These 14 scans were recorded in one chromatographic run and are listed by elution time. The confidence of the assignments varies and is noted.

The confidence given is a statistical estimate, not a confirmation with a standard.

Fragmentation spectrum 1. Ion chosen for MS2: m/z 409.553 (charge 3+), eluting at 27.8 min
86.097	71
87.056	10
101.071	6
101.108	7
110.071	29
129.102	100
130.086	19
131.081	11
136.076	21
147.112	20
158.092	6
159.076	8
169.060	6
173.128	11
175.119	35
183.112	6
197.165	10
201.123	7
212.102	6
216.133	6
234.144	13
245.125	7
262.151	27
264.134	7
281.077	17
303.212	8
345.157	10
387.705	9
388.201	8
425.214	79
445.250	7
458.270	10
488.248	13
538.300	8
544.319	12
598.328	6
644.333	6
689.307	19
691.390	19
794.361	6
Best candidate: KISAN[+0.9840]NHNISK (speculative, 30%) or KISANN[+0.9840]HNISK (speculative, 30%) or MKQLDTYISK (speculative, 15%) or none of these (speculative, 25%)
Explained peaks under the best match: {"147.112": "y(1)", "234.144": "y(2)", "598.328": "y(5)", "129.102": "y(1)-H2O", "130.086": "y(1)-NH3", "216.133": "y(2)-H2O", "488.248": "b(9)-H2O++", "101.108": "a(1)", "86.097": "immonium L/I", "87.056": "immonium N", "110.071": "immonium H"}

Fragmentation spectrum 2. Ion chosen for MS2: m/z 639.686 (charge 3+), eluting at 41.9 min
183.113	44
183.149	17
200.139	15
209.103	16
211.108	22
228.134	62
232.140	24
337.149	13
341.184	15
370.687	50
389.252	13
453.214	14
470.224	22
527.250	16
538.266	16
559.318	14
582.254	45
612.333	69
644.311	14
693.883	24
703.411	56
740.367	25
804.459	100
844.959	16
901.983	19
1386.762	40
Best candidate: LNSSKPKDELTSVQNKK isolated at M+1 (good, 90%)
Modified residues: none
Theoretical neutral mass: 1915.0375 Da
Backbone bonds with an ion: 6 of 16
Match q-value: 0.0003
Explained peaks: {"389.252": "y(3)", "703.411": "y(6)", "804.459": "y(7)", "1386.762": "y(12)", "693.883": "y(12)++", "844.959": "y(15)++", "901.983": "y(16)++", "228.134": "b(2)", "211.108": "b(2)-NH3", "200.139": "a(2)", "341.184": "int(PKD)", "470.224": "int(PKDE)"}

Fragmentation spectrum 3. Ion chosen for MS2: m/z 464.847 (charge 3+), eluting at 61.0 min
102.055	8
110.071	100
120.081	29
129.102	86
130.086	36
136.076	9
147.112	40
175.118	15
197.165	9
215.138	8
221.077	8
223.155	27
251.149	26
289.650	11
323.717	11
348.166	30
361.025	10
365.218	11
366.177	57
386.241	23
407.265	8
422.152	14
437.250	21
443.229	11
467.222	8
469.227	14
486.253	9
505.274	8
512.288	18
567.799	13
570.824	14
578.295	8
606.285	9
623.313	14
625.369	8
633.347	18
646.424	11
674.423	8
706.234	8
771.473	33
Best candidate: VC[+45.9877]ISTHC[+45.9877]H[+15.9949]NDR (speculative, 30%) or none of these (fair, 70%)
Explained peaks: {"175.118": "y(1)", "706.234": "y(5)", "422.152": "y(6)++", "221.077": "a(2)", "110.071": "immonium H"}

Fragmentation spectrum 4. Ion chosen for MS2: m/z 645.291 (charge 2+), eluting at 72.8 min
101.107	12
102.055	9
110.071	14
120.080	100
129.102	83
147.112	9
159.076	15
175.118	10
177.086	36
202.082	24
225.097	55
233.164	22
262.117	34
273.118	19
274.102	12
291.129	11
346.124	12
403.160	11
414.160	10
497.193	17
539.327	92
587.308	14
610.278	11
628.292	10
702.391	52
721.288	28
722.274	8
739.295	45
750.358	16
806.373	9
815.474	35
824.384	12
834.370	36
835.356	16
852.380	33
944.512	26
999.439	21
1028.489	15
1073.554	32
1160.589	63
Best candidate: SHPSDNTIFNSA (good, 90%)
Modified residues: none
Theoretical neutral mass: 1288.5684 Da
Backbone bonds with an ion: 5 of 11
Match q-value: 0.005
Explained peaks: {"177.086": "y(2)", "291.129": "y(3)", "225.097": "b(2)", "739.295": "b(7)", "852.380": "b(8)", "999.439": "b(9)", "159.076": "y(2)-H2O", "273.118": "y(3)-H2O", "274.102": "y(3)-NH3", "721.288": "b(7)-H2O", "722.274": "b(7)-NH3", "834.370": "b(8)-H2O", "835.356": "b(8)-NH3", "824.384": "a(8)", "202.082": "int(NS)", "262.117": "int(FN)", "414.160": "int(PSDN)", "628.292": "int(PSDNTI)", "110.071": "immonium H", "120.080": "immonium F"}

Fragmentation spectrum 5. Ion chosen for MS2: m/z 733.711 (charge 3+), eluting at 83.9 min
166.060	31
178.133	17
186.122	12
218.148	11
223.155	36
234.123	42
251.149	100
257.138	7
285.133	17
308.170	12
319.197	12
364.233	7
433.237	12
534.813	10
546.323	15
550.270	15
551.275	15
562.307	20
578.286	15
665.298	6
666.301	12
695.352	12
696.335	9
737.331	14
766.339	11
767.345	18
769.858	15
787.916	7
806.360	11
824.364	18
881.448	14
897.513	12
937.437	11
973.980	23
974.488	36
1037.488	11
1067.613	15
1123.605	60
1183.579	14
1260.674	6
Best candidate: LHGEWNLSHPETHIINTAK isolated at M+2 (firm, 98%)
Modified residues: none
Theoretical neutral mass: 2196.1076 Da
Backbone bonds with an ion: 12 of 18
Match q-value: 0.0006
Explained peaks: {"218.148": "y(2)", "319.197": "y(3)", "433.237": "y(4)", "546.323": "y(5)", "897.513": "y(8)", "1123.605": "y(10)", "562.307": "y(10)++", "1260.674": "y(11)", "787.916": "y(14)++", "973.980": "y(17)++", "251.149": "b(2)", "308.170": "b(3)", "737.331": "b(6)", "937.437": "b(8)", "769.858": "b(13)++", "223.155": "a(2)", "364.233": "int(HII)", "974.488": "y(17)++ isotope"}

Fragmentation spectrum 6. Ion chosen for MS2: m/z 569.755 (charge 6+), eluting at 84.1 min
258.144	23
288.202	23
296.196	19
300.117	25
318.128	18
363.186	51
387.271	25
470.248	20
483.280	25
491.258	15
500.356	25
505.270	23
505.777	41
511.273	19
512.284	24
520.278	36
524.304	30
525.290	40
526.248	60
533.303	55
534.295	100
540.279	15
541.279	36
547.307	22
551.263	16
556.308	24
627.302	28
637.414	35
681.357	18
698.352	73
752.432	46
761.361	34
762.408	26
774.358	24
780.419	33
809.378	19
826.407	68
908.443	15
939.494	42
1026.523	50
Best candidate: NEDQRPHDYSDMDKFPRPSHADFTYSEK isolated at M+1 (tentative, 55%) or none of these (tentative, 45%)
Explained peaks: {"363.186": "y(3)", "526.248": "y(4)", "627.302": "y(5)", "774.358": "y(6)", "258.144": "y(2)-H2O"}

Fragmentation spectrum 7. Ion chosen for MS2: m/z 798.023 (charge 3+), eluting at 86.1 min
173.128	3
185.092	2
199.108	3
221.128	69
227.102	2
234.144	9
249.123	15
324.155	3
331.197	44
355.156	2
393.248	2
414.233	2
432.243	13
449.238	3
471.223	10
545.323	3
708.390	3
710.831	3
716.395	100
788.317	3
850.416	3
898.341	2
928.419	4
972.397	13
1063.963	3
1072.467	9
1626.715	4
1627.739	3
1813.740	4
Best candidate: no confident match

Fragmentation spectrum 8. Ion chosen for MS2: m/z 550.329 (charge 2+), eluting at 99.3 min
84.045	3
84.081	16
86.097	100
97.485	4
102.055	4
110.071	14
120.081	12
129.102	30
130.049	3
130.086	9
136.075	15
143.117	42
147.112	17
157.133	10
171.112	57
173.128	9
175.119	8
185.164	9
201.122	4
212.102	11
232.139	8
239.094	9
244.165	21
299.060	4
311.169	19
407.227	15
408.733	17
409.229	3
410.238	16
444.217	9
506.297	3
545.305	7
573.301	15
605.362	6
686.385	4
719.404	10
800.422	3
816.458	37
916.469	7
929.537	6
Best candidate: AVLPNVVYPK (firm, 99%)
Modified residues: none
Theoretical neutral mass: 1098.6437 Da
Backbone bonds with an ion: 8 of 9
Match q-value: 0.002
Explained peaks: {"147.112": "y(1)", "244.165": "y(2)", "407.227": "y(3)", "506.297": "y(4)", "605.362": "y(5)", "719.404": "y(6)", "816.458": "y(7)", "408.733": "y(7)++", "929.537": "y(8)", "171.112": "b(2)", "129.102": "y(1)-H2O", "130.086": "y(1)-NH3", "143.117": "a(2)", "212.102": "int(PN)", "311.169": "int(PNV)", "410.238": "int(PNVV)", "573.301": "int(PNVVY)", "84.081": "immonium K-NH3", "86.097": "immonium L/I", "136.075": "immonium Y"}

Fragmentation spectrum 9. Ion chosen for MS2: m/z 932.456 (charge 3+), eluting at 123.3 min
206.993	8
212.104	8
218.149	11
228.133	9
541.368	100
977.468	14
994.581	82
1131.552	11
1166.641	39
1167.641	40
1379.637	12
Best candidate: VQSQSNYGIYSSDAQGDPNLEPLIAK isolated at M+1 (tentative, 60%) or none of these (tentative, 40%)
Explained peaks: {"218.149": "y(2)", "541.368": "y(5)", "994.581": "y(9)", "1166.641": "y(11)", "228.133": "b(2)", "977.468": "b(9)", "212.104": "int(PN)", "1167.641": "y(11) isotope"}

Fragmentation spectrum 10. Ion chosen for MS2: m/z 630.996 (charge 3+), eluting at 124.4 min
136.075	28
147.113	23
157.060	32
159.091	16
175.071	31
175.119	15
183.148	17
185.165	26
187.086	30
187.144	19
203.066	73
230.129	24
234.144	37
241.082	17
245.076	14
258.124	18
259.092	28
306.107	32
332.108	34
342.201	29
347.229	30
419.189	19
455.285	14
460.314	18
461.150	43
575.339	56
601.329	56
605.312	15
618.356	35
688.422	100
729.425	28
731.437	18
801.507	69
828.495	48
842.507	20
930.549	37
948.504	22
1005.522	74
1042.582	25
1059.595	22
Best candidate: IFNSM[+15.9949]EPNLPIGTTLAR isolated at M+1 (tentative, 45%) or IFN[+0.9840]SM[+15.9949]EPNLPIGTTLAR (speculative, 20%) or IFNSM[+15.9949]EPN[+0.9840]LPIGTTLAR (speculative, 15%) or none of these (speculative, 20%)
Explained peaks under the best match: {"175.119": "y(1)", "618.356": "y(6)", "731.437": "y(7)", "828.495": "y(8)", "601.329": "y(6)-NH3"}

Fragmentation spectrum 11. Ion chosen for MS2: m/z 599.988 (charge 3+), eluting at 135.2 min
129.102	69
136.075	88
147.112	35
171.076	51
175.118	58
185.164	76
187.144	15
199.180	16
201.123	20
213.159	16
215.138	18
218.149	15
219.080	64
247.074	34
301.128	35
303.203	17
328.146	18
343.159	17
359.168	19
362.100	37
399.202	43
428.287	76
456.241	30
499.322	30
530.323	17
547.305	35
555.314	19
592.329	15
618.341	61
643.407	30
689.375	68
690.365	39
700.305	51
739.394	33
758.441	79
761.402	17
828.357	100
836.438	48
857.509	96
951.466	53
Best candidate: YHN[+0.9840]GLNQIVDLNIVGK (tentative, 60%) or YHNGLN[+0.9840]QIVDLNIVGK (speculative, 35%)
Explained peaks under the best match: {"147.112": "y(1)", "303.203": "y(3)", "530.323": "y(5)", "643.407": "y(6)", "758.441": "y(7)", "857.509": "y(8)", "301.128": "b(2)", "700.305": "b(6)", "828.357": "b(7)", "129.102": "y(1)-H2O", "343.159": "int(DLN)", "456.241": "int(QIVD)", "136.075": "immonium Y"}

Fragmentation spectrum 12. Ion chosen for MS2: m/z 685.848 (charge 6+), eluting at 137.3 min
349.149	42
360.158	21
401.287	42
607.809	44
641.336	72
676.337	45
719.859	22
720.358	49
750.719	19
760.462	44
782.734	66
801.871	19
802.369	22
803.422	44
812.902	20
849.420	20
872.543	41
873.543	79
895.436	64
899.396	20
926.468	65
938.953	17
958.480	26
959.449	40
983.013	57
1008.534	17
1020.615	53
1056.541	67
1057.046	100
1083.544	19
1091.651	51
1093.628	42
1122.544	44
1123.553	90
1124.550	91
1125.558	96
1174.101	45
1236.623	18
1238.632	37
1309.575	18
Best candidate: ILLNSNEQTHSPLDAEPHFINLSVSHYYTDRDIIR isolated at M+2 (fair, 75%) or ILLNSN[+0.9840]EQTHSPLDAEPHFINLSVSHYYTDRDIIR isolated at M+1 (speculative, 5%) or ILLN[+0.9840]SNEQTHSPLDAEPHFINLSVSHYYTDRDIIR isolated at M+1 (speculative, 5%)
Explained peaks under the best match: {"401.287": "y(3)", "607.809": "y(9)++", "676.337": "y(10)++", "719.859": "y(11)++", "812.902": "y(13)++", "926.468": "y(15)++", "983.013": "y(16)++", "1056.541": "y(17)++", "782.734": "y(19)+++", "849.420": "y(21)+++", "720.358": "y(11)++ isotope", "1057.046": "y(17)++ isotope"}

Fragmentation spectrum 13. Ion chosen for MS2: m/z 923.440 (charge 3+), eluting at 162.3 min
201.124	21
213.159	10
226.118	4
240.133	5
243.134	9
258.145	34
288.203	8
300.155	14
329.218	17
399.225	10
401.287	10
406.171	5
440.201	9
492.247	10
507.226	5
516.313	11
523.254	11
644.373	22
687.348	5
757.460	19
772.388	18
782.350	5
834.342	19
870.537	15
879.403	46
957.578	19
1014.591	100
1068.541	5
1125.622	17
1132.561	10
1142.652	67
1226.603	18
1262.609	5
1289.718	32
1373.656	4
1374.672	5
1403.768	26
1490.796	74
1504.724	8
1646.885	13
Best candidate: LSTNFIDVEGWMFPEEVPLDHYK isolated at M+2 (tentative, 40%) or LSTN[+0.9840]FIDVEGWMFPEEVPLDHYK isolated at M+1 (speculative, 20%) or none of these (tentative, 40%)
Explained peaks under the best match: {"772.388": "y(6)", "1226.603": "y(10)", "1373.656": "y(11)", "687.348": "y(11)++", "1504.724": "y(12)", "201.124": "b(2)", "1262.609": "b(11)", "492.247": "y(8)-NH3++"}

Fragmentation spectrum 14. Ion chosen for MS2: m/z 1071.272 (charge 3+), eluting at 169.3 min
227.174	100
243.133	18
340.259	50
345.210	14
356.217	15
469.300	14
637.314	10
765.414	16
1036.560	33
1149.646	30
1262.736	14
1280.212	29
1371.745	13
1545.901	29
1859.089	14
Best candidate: IILEPSPFNENVALQGLLLLSAIKYEPTK isolated at M+1 (fair, 80%) or none of these (speculative, 20%)
Explained peaks: {"345.210": "y(3)", "637.314": "y(5)", "765.414": "y(6)", "1036.560": "y(9)", "1149.646": "y(10)", "1262.736": "y(11)", "1545.901": "y(14)", "1371.745": "y(25)++", "227.174": "b(2)", "340.259": "b(3)", "469.300": "b(4)", "243.133": "int(LE)", "356.217": "int(ILE)"}

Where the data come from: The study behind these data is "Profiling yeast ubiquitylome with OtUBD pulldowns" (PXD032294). Source species: Saccharomyces cerevisiae. The study tests an affinity resin built from a high-affinity ubiquitin-binding domain (OtUBD) for enriching ubiquitylated proteins from budding yeast lysates. One experiment compares OtUBD resin with a control resin under native and denaturing lysis. A second compares OtUBD-enriched ubiquitylomes of wild-type yeast with E3 ligase deletion strains (bre1Δ, pib1Δ) by label-free quantitation. The sample: material: whole cell lysate, affinity pulldown eluate; medium: YPD; time: mid-exponential phase. Proteins were cut into peptides with trypsin. Spectra from Q Exactive.